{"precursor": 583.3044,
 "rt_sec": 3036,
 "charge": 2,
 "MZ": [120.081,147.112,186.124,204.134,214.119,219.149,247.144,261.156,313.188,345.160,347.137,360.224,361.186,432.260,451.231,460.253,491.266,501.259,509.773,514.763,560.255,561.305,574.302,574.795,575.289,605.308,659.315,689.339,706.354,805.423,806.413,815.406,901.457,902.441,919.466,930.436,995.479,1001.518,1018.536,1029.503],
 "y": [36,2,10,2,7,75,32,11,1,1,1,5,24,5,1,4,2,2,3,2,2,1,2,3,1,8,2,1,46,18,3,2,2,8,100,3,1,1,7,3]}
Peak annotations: immonium F = 120.08, y1 = 147.11, y2-H2O = 186.12, y2 = 204.13, internal VN = 214.12, a2 = 219.15, b2 = 247.14, y3 = 261.16, internal VNV = 313.19, internal NMV = 345.16, internal TNM = 347.14, y4 = 360.22, b3 = 361.19, a4 = 432.26, y9-H2O(2+) = 451.23, b4 = 460.25, y5 = 491.27, y10-NH3(2+) = 501.26, y10(2+) = 509.77, b5 = 561.31, parent-H2O(2+) = 574.30, parent-NH3(2+) = 574.80, y6 = 605.31, y7 = 706.35, y8 = 805.42, y9-H2O = 901.46, y9-NH3 = 902.44, y9 = 919.47, y10 = 1018.54
Putative IDs:
  FVNVTNMVGGK [99%]
Theoretical neutral mass: 1164.5961 Da
Precursor mass error: -1.6 ppm
Share of listed intensity explained: 95%
Backbone bonds with an ion: 10 of 10
Protein match: Small ribosomal subunit protein eS30A (rps3001, P0CT62)

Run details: The material is from Schizosaccharomyces pombe. Recorded for this sample: strain: h- cwf28-TAP::KanMX4; genotype: Cwf28 C-terminally TAP-tagged; material: tandem affinity purification eluate from cells; treatment: bait: Cwf28-TAP; medium: YE + 5S, 32 °C; extract: tandem affinity purification, tryptic digest. Enzyme used for proteolysis: trypsin. Instrument: LTQ Orbitrap Elite; fragmentation: HCD.